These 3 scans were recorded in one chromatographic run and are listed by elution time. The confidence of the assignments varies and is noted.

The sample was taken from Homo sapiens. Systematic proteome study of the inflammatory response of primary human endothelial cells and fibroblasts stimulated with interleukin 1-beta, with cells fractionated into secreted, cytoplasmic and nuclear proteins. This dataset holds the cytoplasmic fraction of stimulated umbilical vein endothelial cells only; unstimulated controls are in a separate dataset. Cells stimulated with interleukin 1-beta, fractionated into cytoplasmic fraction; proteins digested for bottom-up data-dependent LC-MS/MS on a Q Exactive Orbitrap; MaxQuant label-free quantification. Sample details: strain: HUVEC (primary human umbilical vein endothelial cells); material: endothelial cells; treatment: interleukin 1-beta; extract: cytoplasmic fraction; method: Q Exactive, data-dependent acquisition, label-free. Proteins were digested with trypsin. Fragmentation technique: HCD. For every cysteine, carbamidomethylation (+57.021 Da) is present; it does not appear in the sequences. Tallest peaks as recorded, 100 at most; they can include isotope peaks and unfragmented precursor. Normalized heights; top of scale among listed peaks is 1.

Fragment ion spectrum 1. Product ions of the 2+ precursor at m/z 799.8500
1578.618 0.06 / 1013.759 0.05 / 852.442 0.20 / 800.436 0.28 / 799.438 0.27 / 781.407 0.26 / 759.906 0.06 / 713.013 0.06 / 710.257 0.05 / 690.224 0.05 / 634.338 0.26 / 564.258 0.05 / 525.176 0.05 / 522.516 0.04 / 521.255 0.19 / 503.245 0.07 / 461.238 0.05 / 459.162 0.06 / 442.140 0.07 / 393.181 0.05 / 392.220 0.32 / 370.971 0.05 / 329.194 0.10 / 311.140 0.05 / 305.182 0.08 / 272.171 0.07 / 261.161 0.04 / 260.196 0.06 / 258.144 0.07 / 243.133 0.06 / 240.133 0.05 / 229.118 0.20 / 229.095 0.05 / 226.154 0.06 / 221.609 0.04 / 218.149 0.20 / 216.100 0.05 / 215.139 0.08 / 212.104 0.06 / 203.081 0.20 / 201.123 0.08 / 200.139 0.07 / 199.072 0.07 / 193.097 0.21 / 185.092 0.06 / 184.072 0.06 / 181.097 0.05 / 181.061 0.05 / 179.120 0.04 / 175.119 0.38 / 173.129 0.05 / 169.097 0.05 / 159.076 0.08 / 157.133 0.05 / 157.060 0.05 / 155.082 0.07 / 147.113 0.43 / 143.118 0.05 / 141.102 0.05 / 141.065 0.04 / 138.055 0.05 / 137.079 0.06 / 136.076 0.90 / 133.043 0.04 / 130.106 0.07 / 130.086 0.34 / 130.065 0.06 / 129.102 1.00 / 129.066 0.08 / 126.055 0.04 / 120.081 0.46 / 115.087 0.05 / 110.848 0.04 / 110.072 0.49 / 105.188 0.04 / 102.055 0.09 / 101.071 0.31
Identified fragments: 147.113 -> y1, 218.149 -> y2, 305.182 -> y3, 521.255 -> y5, 634.338 -> y6, 781.407 -> y7, 852.442 -> y8, 129.102 -> y1-H2O, 130.086 -> y1-NH3, 200.139 -> y2-H2O, 201.123 -> y2-NH3, 503.245 -> y5-H2O, 461.238 -> internal-AFLE, 101.071 -> Q immonium, 102.055 -> E immonium, 120.081 -> F immonium, 133.043 -> C(cam) immonium, 130.106 -> y1-H2O isotope
Sequences that fit:
1. [Carbamyl]-QWN[Deamidated]NCAFLESSAK | 0.45
2. [Carbamyl]-QWNN[Deamidated]CAFLESSAK | 0.30
3. [Carbamyl]-Q[Deamidated]WNNCAFLESSAK | 0.25

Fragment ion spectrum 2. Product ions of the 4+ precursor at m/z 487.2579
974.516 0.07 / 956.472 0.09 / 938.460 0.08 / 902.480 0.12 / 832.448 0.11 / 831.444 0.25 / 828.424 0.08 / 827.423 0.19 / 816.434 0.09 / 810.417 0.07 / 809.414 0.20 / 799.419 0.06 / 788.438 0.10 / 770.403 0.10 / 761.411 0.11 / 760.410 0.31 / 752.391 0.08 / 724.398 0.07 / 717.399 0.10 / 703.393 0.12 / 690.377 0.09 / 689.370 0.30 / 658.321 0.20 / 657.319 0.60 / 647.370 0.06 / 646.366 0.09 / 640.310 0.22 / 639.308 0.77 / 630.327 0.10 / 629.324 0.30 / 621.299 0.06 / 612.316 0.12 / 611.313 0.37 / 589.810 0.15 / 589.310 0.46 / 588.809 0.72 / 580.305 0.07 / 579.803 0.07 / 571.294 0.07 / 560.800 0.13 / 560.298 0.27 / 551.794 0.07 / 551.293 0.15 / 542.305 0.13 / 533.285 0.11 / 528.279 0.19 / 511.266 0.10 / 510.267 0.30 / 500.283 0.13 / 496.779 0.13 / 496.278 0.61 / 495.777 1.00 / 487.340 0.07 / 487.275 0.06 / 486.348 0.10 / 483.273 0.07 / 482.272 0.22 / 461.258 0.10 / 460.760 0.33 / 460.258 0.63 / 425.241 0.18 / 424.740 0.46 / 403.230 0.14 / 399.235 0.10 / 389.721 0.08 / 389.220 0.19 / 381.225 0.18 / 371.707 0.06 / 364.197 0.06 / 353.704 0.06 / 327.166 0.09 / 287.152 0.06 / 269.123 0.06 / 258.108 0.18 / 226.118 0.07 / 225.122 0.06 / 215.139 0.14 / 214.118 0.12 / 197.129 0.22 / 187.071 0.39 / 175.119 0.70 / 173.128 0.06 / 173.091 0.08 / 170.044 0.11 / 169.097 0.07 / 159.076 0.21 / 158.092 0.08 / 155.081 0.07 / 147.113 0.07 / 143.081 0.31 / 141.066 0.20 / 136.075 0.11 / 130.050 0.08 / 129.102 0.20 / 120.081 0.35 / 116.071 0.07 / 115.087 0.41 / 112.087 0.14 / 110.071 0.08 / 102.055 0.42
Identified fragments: 175.119 -> y1, 403.230 -> y3, 353.704 -> y5^2+, 389.220 -> y6^2+, 424.740 -> y7^2+, 460.258 -> y8^2+, 495.777 -> y9^2+, 560.298 -> y10^2+, 588.809 -> y11^2+, 399.235 -> b3, 528.279 -> b4, 657.319 -> b5, 770.403 -> b6, 827.423 -> b7, 956.472 -> b8, 158.092 -> y1-NH3, 542.305 -> y4-NH3, 689.370 -> y5-NH3, 760.410 -> y6-NH3, 831.444 -> y7-NH3, 902.480 -> y8-NH3, 551.293 -> y10-H2O^2+, 579.803 -> y11-H2O^2+, 225.122 -> b2-H2O, 381.225 -> b3-H2O, 510.267 -> b4-H2O, 639.308 -> b5-H2O, 752.391 -> b6-H2O, 809.414 -> b7-H2O, 938.460 -> b8-H2O, 102.055 -> a1, 215.139 -> a2, 500.283 -> a4, 629.324 -> a5, 115.087 -> internal-AA-CO, 143.081 -> internal-AA, 159.076 -> internal-GE-CO, 187.071 -> internal-GE, 214.118 -> internal-AAA, 258.108 -> internal-GEA, 112.087 -> R-NH3 immonium, 120.081 -> F immonium, 389.721 -> y6^2+ isotope, 425.241 -> y7^2+ isotope, 460.760 -> y8^2+ isotope, 461.258 -> y8^2+ 2nd isotope, 496.278 -> y9^2+ isotope, 496.779 -> y9^2+ 2nd isotope, 511.266 -> b4-H2O isotope, 551.794 -> y10-H2O^2+ isotope, 560.800 -> y10^2+ isotope, 580.305 -> y11-H2O^2+ isotope, 589.310 -> y11^2+ isotope, 589.810 -> y11^2+ 2nd isotope, 630.327 -> a5 isotope, 640.310 -> b5-H2O isotope, 658.321 -> b5 isotope, 690.377 -> y5-NH3 isotope, 761.411 -> y6-NH3 isotope, 810.417 -> b7-H2O isotope, 828.424 -> b7 isotope, 832.448 -> y7-NH3 isotope
Sequences that fit:
1. ELREELGEAAAAFRVER | 0.99
Monoisotopic mass: 1945.0017 Da | Error: +0.4 ppm

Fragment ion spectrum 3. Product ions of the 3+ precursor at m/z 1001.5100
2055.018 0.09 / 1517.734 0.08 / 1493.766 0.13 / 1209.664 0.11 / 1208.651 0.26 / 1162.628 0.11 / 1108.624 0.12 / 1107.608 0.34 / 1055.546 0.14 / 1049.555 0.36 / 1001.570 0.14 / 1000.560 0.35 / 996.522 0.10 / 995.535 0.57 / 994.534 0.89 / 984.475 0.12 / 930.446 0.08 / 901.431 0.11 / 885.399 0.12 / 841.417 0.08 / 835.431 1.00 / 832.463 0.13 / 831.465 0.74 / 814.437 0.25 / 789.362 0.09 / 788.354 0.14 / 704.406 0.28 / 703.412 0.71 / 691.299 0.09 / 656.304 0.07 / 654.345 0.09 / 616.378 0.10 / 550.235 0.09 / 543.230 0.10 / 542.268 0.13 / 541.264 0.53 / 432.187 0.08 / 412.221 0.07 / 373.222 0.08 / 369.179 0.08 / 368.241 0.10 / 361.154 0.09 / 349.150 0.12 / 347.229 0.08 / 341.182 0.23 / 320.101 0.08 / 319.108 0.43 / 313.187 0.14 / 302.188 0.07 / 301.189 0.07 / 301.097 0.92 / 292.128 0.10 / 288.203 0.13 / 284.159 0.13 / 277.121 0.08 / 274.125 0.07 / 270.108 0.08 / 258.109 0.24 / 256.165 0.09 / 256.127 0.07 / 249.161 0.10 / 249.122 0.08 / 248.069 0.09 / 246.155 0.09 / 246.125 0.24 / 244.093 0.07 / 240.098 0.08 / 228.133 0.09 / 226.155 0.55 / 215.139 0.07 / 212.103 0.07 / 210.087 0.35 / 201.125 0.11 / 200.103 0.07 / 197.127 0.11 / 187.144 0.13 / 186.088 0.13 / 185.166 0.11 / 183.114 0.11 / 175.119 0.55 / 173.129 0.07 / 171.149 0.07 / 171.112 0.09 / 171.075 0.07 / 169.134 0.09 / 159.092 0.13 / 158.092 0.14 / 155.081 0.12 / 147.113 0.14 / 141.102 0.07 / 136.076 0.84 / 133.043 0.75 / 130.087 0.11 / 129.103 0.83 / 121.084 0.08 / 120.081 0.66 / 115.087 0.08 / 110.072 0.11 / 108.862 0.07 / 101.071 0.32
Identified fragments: 175.119 -> y1, 288.203 -> y2, 616.378 -> y5, 703.412 -> y6, 831.465 -> y7, 994.534 -> y8, 1107.608 -> y9, 1208.651 -> y10, 1493.766 -> y13, 319.108 -> b3, 432.187 -> b4, 158.092 -> y1-NH3, 814.437 -> y7-NH3, 301.097 -> b3-H2O, 349.150 -> internal-YGQ, 361.154 -> internal-SCL, 373.222 -> internal-PKF, 101.071 -> Q immonium, 120.081 -> F immonium, 133.043 -> C(cam) immonium, 136.076 -> Y immonium, 121.084 -> F immonium isotope, 832.463 -> y7 isotope, 995.535 -> y8 isotope, 1209.664 -> y10 isotope
Sequences that fit:
1. ASCLYGQLPKFQDGDLTLYQSNTILR picked at isotope +1 | 0.80
2. ASCLYGQLPKFQ[Deamidated]DGDLTLYQSNTILR | 0.05